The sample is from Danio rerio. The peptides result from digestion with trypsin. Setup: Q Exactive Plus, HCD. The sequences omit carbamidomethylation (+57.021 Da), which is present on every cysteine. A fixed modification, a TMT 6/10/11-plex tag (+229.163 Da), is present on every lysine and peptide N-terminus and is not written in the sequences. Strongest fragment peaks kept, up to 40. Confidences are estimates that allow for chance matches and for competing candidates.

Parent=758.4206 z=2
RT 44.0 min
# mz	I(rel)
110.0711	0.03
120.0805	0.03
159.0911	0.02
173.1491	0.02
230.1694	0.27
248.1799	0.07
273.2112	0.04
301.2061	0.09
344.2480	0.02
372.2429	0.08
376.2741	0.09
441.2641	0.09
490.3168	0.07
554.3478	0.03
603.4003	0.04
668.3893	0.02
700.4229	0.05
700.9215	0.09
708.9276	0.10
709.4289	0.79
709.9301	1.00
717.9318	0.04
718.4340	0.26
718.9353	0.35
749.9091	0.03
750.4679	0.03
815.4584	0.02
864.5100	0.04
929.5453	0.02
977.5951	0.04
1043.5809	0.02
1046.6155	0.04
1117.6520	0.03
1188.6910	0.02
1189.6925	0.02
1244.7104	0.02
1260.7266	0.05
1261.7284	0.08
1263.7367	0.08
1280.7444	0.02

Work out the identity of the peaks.
376.2741 → y1
490.3168 → y2
603.4003 → y3
750.4679 → y4
864.5100 → y5
977.5951 → y6
301.2061 → b1
372.2429 → b2
1046.6155 → y7-H3PO4
1117.6520 → y8-H3PO4
441.2641 → b3-H3PO4
554.3478 → b4-H3PO4
668.3893 → b5-H3PO4
815.4584 → b6-H3PO4
273.2112 → a1
344.2480 → a2
709.4289 → prec-H3PO4²⁺
749.9091 → prec-NH3²⁺
120.0805 → immonium F
230.1694 → intact tag
709.9301 → prec-H3PO4²⁺+i

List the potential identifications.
{"AAS[Phospho]LNFLNK": 0.99}

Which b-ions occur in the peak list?
b1 and b2.

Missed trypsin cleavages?
No missed cleavages.